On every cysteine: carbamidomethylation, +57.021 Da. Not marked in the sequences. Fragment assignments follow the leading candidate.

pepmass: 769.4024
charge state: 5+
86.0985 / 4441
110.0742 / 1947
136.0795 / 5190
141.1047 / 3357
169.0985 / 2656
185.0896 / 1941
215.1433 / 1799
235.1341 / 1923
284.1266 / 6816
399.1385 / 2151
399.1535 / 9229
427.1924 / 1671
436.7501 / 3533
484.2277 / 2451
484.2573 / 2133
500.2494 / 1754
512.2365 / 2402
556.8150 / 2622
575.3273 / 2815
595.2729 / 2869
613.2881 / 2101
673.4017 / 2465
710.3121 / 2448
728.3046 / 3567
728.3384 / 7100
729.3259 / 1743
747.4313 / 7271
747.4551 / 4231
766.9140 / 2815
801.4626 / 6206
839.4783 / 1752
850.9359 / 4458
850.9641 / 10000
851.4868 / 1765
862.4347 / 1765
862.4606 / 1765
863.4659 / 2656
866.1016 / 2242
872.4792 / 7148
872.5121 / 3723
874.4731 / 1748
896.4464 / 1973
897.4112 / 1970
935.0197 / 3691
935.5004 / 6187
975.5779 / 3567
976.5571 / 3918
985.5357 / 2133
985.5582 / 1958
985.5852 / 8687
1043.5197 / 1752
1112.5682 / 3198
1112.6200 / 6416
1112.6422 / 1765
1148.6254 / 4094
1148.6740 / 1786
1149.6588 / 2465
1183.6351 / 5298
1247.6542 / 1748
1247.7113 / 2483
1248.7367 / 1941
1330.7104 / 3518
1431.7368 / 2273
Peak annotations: 747.4313 [y7]; 862.4606 [y8 +D]; 1112.6200 [y10 +HL]; 556.8150 [y10^2]; 1183.6351 [y11 +A]; 1330.7104 [y12 +F]; 1431.7368 [y13 +T]; 766.9140 [y14^2 +T]; 850.9641 [y16^2 +PA]; 866.1016 [y25^3]; 872.4792 [b9]; 436.7501 [b9^2]; 985.5582 [b10 +I]; 1148.6254 [b11 +Y]; 1247.7113 [b12 +V]; 169.0985 [b2-NH3]; 284.1266 [int(PAD)]; 399.1535 [int(PADD)]; 512.2365 [int(PADDL)]; 86.0985 [imm(L/I)]; 110.0742 [imm(H)]
Peptide matches:
- KGSITSVQAIYVPADDLTDPAPATTFAHLDATTVLSR	0.90
Molecular formula: C170H272N44O57 | Monoisotopic mass: 3841.9738 Da | Precursor mass error: +0.5 ppm | Matched intensity: 42% | Bond coverage: 12 of 36 | Protein match: ATP synthase F(1) complex subunit beta, mitochondrial (ATP5F1B, P06576) | Residues: 351-387 | Precursor neutral mass: 3841.976 Da | Order not fixed by the main ion series: K1-A9, P13-A21, P22-A23, H28-L29, A31-R37

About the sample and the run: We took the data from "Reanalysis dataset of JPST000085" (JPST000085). Source organism: Homo sapiens. Recorded for this sample: strain: 585A1 induced pluripotent stem cell line; material: cells. Protease for the digest: trypsin. The instrument used was TripleTOF 5600.